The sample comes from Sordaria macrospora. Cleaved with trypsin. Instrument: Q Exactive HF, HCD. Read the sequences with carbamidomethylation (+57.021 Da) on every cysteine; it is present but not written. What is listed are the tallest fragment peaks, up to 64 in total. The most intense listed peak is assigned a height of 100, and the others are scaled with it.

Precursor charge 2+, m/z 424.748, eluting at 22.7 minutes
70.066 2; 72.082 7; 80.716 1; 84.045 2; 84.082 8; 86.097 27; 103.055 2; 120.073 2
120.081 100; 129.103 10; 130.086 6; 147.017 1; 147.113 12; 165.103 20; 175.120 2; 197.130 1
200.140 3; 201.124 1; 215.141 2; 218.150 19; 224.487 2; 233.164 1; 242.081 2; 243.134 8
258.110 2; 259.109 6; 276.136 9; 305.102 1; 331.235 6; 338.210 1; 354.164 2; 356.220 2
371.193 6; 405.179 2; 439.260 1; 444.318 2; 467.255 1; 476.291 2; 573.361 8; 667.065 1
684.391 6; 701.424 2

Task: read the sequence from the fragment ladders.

The precursor at m/z 424.748, charge 2+, has a neutral mass of 847.481 Da.

y series, C-terminal residue first, counted from water plus a proton (19.018):
y1 147.113: +128.095 = K
y2 218.150: +71.037 = A
y3 331.235: +113.085 = L/I
y4 444.318: +113.083 = L/I
y5 573.361: +129.043 = E
y6 701.424: +128.063 = Q
Remaining mass between the last y ion and MH+: 147.06 = F

b ladder as read from the N-terminus, with a proton (1.007) as the base:
b2 276.136: +275.129 = a gap (could be F + Q, or K + M(+15.99), in either order)
b3 405.179: +129.043 = E

The sequence assigned to this spectrum is FQELIAK, and its computed mass is 847.480 Da. The steps do not tell L from I, so the letters chosen there are not shown by the ladders.

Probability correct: 99%
Annotated peaks: 120.081 = immonium F; 86.097 = immonium L/I; 218.150 = y2; 147.113 = y1; 129.103 = y1-H2O; 276.136 = b2; 84.082 = immonium K-NH3; 243.134 = internal EL; 573.361 = y5; 130.086 = y1-NH3; 331.235 = y3; 684.391 = y6-NH3; 371.193 = internal QEL; 259.109 = b2-NH3; 200.140 = y2-H2O; 405.179 = b3; 701.424 = y6; 258.110 = internal QE; 215.141 = internal EL-CO; 444.318 = y4; 356.220 = internal ELI; 84.045 = immonium E-H2O; 201.124 = y2-NH3; 338.210 = internal ELI-H2O